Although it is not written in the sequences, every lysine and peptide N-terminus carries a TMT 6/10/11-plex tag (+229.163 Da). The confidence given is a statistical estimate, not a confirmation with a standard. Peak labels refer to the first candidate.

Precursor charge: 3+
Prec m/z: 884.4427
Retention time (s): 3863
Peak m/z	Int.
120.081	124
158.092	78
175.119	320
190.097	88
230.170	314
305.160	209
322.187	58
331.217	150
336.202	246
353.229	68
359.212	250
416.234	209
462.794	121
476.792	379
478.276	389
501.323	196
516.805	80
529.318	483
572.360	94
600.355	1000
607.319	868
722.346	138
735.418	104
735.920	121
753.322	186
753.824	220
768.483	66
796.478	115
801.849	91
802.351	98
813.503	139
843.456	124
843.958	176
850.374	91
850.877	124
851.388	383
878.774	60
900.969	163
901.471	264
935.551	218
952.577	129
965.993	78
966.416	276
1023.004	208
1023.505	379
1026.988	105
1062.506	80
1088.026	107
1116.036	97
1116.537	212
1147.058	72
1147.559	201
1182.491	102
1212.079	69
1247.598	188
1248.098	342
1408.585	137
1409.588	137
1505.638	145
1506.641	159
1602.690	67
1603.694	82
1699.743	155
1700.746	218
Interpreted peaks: [(600.355, "b4"), (607.319, "y5"), (529.318, "b3"), (478.276, "y4"), (851.388, "y7"), (476.792, "b7++"), (1023.505, "b17++ isotope"), (175.119, "y1"), (230.170, "intact tag"), (966.416, "y8"), (901.471, "b15++ isotope"), (359.212, "b1"), (753.824, "y13++ isotope"), (1700.746, "y15 isotope"), (935.551, "b7-NH3"), (1116.537, "b19++ isotope"), (305.160, "y2-NH3"), (416.234, "b2"), (1023.004, "b17++"), (501.323, "a3"), (753.322, "y13++"), (843.958, "b14++ isotope"), (900.969, "b15++"), (1506.641, "y13 isotope"), (1699.743, "y15"), (331.217, "a1"), (1505.638, "y13"), (722.346, "y6"), (1409.588, "y12 isotope"), (1408.585, "y12"), (952.577, "b7"), (120.081, "imm. F"), (843.456, "b14++"), (850.877, "y15++ isotope"), (735.920, "b12++ isotope"), (796.478, "b6"), (735.418, "b12++"), (1182.491, "y10"), (802.351, "y14++ isotope"), (1116.036, "b19++"), (572.360, "a4"), (801.849, "y14++"), (850.374, "y15++"), (1603.694, "y14 isotope"), (516.805, "b8-NH3++"), (158.092, "y1-NH3"), (1147.058, "y21++"), (353.229, "internal PVR"), (1602.690, "y14"), (768.483, "a6"), (878.774, "precursor-NH3+++"), (322.187, "y2")]
Call: EGLAPVRPPPPETDDEDEGVFR [high, 99%]
Precursor error: -0.6 ppm
Intensity explained: 86%
Bonds covered: 18 of 21
Taxon: Drosophila melanogaster
Order not fixed by the main ion series: P5-V6, P11-E12, T13-D14

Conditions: The sample was sourced from Drosophila melanogaster. Sample details: run type: fraction series; strain: w1118; material: thorax (skeletal muscle), male; mixed conditions: age 1 week and 8 weeks; fraction: 3. Protein cleavage by trypsin. Fragmentation was carried out by HCD, with Orbitrap Fusion as the instrument.